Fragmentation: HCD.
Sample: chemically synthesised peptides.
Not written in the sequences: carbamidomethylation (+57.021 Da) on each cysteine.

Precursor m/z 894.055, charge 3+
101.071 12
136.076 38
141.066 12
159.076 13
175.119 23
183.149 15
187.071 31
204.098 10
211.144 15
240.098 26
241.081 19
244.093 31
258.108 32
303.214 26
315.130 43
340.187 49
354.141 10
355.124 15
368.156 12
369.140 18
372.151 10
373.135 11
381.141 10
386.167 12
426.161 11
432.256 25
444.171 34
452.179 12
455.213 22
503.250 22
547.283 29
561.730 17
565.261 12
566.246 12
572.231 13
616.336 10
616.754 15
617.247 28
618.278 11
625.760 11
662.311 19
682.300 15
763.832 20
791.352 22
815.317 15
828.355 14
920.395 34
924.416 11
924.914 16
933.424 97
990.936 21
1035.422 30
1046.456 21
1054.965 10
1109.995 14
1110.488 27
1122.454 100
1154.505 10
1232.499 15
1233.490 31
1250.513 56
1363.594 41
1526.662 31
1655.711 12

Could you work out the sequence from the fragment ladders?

The precursor at m/z 894.055, charge 3+, has a neutral mass of 2679.143 Da.

We read the y series from the C-terminus, starting from water plus a proton (19.018):
y1 175.119: +156.101 = R
y2 303.214: +128.095 = K
y3 432.256: +129.042 = E
y4 547.283: +115.027 = D
y5 662.311: +115.028 = D
y6 791.352: +129.041 = E
y7 920.395: +129.043 = E
y8 1035.422: +115.027 = D
y9 1122.454: +87.032 = S
y10 1250.513: +128.059 = Q
y11 1363.594: +113.081 = L/I
y12 1526.662: +163.068 = Y
y13 1655.711: +129.049 = E
Going from the last y ion to the whole peptide (MH+): 1024.44 = a stretch that the mass alone does not identify

b series, read from the N-terminus, starting from a proton (1.007):
b? 187.071: +186.064 = maybe W, or A + D, or E + G; order not shown
b? 315.130: +128.059 = Q
b? 444.171: +129.041 = E
b? 572.231: +128.060 = Q
b? 815.317: +243.086 = maybe D + Q, or E + N, or G + W; order not shown
b? 1154.505: +339.188 = a stretch that the mass alone does not identify

Across the two ladders, b 815.317 to the complement of y 1655.711: 210.13 = maybe L/I + P; order not shown

These singly charged ions give only part of the sequence: (186.064 Da)QEQ(243.086 Da)(210.13 Da)EYLQSDEEDDEKR. Read L as L or I.

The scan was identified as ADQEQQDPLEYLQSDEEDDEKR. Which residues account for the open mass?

Gap 186.064 -> AD (186.064)
Gap 243.086 -> QD (243.086)
Gap 210.13 -> PL (210.137)
The whole peptide comes to 2679.142 Da, against 2679.143 measured.

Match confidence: high
Annotation:
101.071,immonium Q
136.076,immonium Y
159.076,a2
175.119,y1
183.149,internal PL-CO
187.071,b2
211.144,internal PL
240.098,internal QE-H2O
244.093,internal DQ
258.108,internal QE
303.214,y2
315.130,b3
340.187,internal PLE
355.124,internal DQE-H2O
368.156,internal QEQ-H2O
372.151,internal QQD
373.135,internal DQE
386.167,internal QEQ
426.161,b4-H2O
432.256,y3
444.171,b4
455.213,internal DPLE
503.250,internal PLEY
547.283,y4
561.730,y9++
572.231,b5
616.336,internal PLEYL
616.754,y10-H2O++
617.247,y10-NH3++
625.760,y10++
662.311,y5
682.300,y11++
763.832,y12++
791.352,y6
815.317,b7
828.355,y13++
920.395,y7
924.416,y15-H2O++
924.914,y15-NH3++
933.424,y15++
990.936,y16++
1035.422,y8
1046.456,y17-NH3++
1054.965,y17++
1109.995,y18-H2O++
1110.488,y18-NH3++
1122.454,y9
1154.505,b10
1232.499,y10-H2O
1233.490,y10-NH3
1250.513,y10
1363.594,y11
1526.662,y12
1655.711,y13